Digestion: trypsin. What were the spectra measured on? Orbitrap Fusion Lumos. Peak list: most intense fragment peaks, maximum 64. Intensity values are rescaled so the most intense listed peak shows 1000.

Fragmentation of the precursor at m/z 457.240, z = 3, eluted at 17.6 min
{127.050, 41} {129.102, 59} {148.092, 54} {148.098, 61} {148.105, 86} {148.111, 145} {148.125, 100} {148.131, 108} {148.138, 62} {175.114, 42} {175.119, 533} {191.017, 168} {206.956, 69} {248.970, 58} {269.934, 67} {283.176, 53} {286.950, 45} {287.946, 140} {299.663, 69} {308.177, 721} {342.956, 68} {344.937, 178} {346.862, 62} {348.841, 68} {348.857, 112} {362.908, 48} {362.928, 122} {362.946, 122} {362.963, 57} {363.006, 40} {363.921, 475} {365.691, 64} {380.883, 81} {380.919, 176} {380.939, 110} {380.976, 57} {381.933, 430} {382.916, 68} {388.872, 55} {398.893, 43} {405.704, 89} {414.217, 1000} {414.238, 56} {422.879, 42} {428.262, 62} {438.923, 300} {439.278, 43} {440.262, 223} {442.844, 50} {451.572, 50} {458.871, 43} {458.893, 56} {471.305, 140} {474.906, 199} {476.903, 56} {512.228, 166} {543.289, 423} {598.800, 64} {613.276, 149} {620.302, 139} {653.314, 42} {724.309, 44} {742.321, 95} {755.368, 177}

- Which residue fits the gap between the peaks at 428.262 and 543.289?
  It works out to 115.027, which fits aspartate (D) (residue mass 115.027).

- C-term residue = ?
  R (arginine).

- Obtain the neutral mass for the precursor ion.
  Applying (m/z − 1.00728) × 3 yields 1368.698 Da.

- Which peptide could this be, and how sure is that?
  LTGRDPDFHRR (0.95)

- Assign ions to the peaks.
  175.119 is y1 | 299.663 is y4-17^2 | 308.177 is y4^2 | 365.691 is y5^2 | 405.704 is y6-17^2 | 414.217 is y6^2 | 428.262 is b4 | 543.289 is b5 | 620.302 is y10-17^2 | 653.314 is int. PDFHR | 755.368 is b7

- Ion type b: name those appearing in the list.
  b4, b5 and b7.

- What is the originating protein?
  Catalase HPII (katE, P21179), residues 310 to 320.

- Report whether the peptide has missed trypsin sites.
  2 altogether: after R4 and R10.

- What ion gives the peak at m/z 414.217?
  The peak at m/z 414.217 belongs to y6^2, i.e. the last 6 residues (PDFHRR), charge 2+.